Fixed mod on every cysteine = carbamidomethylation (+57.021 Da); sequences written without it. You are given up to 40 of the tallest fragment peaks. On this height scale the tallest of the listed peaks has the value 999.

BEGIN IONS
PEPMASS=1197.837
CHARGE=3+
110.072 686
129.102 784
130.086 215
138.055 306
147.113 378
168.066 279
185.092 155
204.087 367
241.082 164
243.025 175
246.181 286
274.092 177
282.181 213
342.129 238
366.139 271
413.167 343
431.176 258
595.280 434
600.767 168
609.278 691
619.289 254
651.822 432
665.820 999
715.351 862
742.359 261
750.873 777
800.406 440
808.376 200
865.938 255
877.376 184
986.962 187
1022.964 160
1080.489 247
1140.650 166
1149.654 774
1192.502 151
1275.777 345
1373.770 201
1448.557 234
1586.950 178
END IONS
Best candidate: not identified
Observed mass: 3590.489 Da

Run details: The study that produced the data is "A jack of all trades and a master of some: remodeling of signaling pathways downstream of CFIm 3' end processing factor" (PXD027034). This one is from Homo sapiens. Sample conditions: material: cultured cells (cell line). For these measurements the instrument was Q Exactive HF.